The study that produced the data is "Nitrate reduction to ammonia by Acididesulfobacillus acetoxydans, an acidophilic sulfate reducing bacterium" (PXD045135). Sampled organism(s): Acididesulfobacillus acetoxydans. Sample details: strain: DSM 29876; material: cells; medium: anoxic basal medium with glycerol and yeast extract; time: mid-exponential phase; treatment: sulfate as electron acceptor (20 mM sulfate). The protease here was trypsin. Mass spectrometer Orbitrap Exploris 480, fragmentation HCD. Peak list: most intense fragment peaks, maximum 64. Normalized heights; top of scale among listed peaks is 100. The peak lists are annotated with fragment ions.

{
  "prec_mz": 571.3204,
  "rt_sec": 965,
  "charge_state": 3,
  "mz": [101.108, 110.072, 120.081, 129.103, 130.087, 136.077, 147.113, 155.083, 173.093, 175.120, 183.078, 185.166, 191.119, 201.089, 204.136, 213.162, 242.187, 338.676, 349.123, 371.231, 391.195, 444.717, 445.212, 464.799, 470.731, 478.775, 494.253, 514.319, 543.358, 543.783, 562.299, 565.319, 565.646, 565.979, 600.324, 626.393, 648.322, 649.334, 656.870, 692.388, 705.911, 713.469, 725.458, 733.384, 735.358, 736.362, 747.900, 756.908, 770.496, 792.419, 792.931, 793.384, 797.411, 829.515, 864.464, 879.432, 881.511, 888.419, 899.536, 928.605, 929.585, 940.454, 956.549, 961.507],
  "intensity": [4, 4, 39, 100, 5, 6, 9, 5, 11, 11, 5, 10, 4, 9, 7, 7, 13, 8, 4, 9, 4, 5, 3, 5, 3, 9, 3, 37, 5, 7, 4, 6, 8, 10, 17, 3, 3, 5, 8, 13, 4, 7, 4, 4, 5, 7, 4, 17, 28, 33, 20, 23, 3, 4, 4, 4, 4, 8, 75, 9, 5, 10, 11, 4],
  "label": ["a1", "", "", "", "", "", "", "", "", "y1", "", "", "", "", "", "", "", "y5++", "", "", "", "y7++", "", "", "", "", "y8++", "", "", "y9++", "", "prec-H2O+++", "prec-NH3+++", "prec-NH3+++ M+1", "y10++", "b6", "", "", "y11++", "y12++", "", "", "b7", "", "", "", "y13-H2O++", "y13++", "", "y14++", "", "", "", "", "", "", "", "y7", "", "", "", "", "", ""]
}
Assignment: KAEAIIVVPDEESRR, 99%
Modified residues: none
Formula: C73H126N22O25
Intensity explained: 23%
Backbone bonds with an ion: 10 of 14
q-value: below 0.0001
Protein: Valine--tRNA ligase (valS, A0A8S0XA20)
Protein positions: 784-798
Stretches of unproven order: P9-D10, E11-R14
Another precursor seems to contribute: IKEGGLVAVVR/2 at m/z 570.86, with b2 242.19, b3 371.23, y7 713.47, y8 770.50, y9 899.54